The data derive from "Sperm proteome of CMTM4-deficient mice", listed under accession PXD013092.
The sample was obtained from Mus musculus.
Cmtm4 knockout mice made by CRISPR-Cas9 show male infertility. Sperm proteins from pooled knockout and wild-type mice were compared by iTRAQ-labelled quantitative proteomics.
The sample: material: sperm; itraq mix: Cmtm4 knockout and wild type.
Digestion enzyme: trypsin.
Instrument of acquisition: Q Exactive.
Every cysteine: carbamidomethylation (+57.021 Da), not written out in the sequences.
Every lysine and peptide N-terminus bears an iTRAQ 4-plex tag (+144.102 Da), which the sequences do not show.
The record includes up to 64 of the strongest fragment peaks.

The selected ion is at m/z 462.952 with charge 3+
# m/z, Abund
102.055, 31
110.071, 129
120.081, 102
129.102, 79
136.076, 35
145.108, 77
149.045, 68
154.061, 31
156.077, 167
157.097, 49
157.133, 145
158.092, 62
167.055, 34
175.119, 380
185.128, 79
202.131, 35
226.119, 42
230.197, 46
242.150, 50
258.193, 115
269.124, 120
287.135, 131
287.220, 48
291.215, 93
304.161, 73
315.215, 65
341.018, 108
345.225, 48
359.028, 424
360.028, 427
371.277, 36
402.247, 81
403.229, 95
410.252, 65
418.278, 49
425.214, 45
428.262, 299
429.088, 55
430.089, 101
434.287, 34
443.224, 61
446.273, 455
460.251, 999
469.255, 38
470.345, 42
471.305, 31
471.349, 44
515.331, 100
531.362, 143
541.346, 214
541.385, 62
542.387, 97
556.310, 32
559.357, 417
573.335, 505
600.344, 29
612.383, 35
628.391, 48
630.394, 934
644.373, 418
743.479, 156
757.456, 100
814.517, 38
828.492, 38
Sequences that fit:
#1 LSTIALALGVER: 99%
PTMs: only the fixed ones | Chemical formula: C59[13C]3H111N16[15N]O18 | Calculated monoisotopic mass: 1385.8364 Da | Order taken from the database: none
Ion assignments: 102.055 imm E | 129.102 internal-GV-CO | 145.108 tag ion | 157.097 internal-GV | 157.133 internal-IA-CO | 158.092 y(1)-NH3+ | 175.119 y(1)+ | 185.128 internal-IA | 230.197 a(1)+ | 242.150 internal-ALG | 258.193 b(1)+ | 287.135 y(2)-NH3+ | 304.161 y(2)+ | 345.225 b(2)+ | 403.229 y(3)+ | 418.278 a(3)+ | 428.262 b(3)-H2O+ | 443.224 y(4)-NH3+ | 446.273 b(3)+ | 460.251 y(4)+ | 531.362 a(4)+ | 541.346 b(4)-H2O+ | 556.310 y(5)-NH3+ | 559.357 b(4)+ | 573.335 y(5)+ | 612.383 b(5)-H2O+ | 630.394 b(5)+ | 644.373 y(6)+ | 743.479 b(6)+ | 757.456 y(7)+ | 814.517 b(7)+ | 828.492 y(8)+